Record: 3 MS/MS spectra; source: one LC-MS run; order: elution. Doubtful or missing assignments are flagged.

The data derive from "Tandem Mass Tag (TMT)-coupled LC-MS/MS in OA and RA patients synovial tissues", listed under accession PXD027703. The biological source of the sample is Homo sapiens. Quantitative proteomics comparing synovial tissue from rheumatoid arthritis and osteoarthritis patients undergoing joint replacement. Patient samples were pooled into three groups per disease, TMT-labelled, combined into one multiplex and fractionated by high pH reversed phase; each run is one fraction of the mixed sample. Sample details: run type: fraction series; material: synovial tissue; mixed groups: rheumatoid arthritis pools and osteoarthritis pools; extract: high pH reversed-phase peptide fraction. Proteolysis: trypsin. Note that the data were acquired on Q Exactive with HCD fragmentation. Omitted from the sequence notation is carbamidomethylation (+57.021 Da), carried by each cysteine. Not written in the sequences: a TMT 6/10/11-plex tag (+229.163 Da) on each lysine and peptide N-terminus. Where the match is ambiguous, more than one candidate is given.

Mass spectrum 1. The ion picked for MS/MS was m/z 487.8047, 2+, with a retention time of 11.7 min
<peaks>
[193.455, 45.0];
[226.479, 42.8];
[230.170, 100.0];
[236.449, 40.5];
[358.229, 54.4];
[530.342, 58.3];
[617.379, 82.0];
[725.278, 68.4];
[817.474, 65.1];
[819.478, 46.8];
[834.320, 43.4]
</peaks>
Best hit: unassigned

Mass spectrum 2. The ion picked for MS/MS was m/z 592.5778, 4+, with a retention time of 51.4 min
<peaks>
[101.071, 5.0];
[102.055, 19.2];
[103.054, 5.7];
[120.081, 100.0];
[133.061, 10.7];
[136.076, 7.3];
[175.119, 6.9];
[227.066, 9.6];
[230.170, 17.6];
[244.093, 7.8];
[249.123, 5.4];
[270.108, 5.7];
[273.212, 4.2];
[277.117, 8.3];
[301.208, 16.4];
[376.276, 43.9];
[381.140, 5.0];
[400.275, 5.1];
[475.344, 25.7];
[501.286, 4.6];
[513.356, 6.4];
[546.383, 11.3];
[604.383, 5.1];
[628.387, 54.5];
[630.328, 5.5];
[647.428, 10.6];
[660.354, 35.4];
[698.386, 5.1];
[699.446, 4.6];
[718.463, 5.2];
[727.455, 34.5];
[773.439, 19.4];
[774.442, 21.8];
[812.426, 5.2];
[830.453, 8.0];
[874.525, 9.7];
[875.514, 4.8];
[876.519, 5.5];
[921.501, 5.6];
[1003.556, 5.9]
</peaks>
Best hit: unknown

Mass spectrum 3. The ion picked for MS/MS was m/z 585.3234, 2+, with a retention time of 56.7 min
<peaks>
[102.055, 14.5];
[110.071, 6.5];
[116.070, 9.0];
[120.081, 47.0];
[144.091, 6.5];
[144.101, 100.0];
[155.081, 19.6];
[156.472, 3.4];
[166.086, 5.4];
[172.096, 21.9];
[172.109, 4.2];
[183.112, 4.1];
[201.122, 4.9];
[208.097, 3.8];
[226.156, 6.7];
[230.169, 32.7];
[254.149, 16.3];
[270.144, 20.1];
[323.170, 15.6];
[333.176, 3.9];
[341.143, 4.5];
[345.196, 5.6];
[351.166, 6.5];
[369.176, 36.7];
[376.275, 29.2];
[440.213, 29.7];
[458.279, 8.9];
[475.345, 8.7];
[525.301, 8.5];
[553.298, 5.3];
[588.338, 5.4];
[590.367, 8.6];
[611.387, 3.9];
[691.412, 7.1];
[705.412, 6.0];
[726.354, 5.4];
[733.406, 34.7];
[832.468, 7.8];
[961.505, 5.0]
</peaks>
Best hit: none found